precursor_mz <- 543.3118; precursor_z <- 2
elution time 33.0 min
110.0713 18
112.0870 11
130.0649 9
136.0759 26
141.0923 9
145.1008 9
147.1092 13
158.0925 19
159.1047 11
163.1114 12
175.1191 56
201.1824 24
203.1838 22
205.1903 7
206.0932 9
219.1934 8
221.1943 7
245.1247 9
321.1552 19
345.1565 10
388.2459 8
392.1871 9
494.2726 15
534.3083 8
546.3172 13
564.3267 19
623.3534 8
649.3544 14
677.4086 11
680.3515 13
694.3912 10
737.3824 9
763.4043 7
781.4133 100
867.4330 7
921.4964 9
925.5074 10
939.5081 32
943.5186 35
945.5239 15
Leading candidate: (itraq8)-SATLFSR (0.99)
Calculated mass: 1084.6184 Da
Error: -8.6 ppm
Explained intensity: 26%
Backbone bonds with an ion: 5 of 6
Organism: Capra hircus
Measured neutral mass: 1084.609 Da
Order not fixed by the main ion series: F5-S6
Matched peaks: 112.0870: imm R-NH3, 158.0925: y_1-NH3, 175.1191: y_1, 245.1247: y_2-NH3, 392.1871: y_3-NH3, 534.3083: p-H2O++, 546.3172: b_3-H2O, 564.3267: b_3, 623.3534: y_5, 677.4086: b_4, 694.3912: y_6

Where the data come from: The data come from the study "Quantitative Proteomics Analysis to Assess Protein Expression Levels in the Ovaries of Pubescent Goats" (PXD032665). The sample originates from Capra hircus. Sample details: strain: Anhui white goat; material: ovary; itraq mix: prepubertal and pubertal ovaries. Proteins were subjected to digestion with trypsin. Data were collected on Q Exactive HF.